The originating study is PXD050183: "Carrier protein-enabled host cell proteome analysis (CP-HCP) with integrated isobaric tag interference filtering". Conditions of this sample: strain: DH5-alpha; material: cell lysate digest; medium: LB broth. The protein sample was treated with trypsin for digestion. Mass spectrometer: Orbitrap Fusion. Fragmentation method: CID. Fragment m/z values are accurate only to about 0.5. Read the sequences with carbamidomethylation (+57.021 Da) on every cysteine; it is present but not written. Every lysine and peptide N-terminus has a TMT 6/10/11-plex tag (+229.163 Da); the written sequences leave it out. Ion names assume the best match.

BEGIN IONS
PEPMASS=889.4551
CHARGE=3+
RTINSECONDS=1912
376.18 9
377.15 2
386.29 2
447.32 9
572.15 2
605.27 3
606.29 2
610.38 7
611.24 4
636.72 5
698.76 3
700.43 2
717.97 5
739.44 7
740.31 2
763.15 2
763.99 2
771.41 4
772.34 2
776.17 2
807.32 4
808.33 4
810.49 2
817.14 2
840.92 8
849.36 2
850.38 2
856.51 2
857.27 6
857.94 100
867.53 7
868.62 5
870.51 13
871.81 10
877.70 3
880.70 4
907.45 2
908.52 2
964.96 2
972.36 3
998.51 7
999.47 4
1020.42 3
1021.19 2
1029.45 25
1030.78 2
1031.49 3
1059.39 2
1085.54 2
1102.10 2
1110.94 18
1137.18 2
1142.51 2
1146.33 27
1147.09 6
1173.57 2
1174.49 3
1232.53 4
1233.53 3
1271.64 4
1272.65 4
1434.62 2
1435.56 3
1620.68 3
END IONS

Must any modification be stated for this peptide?
None.

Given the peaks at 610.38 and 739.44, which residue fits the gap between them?
The peaks are 129.06 apart, matching glutamate (E) with residue mass 129.04.

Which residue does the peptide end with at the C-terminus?
That is lysine (K).

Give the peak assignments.
376.18 (y1) | 377.15 (y1+i) | 447.32 (y2) | 610.38 (y3) | 700.43 (b4) | 717.97 (b11^2) | 739.44 (y4) | 740.31 (y4+i) | 771.41 (b5) | 772.34 (b5+i) | 849.36 (y5-H2O) | 867.53 (y5) | 868.62 (y5+i) | 870.51 (b6) | 998.51 (b7) | 999.47 (b7+i) | 1029.45 (b16^2) | 1085.54 (b8) | 1110.94 (b17^2) | 1137.18 (b18-H2O^2) | 1146.33 (b18^2) | 1232.53 (y8) | 1233.53 (y8+i) | 1271.64 (b10) | 1272.65 (b10+i) | 1434.62 (b11)

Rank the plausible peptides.
TLQQAVQSGEYSDYQEYAK (prob. 99%)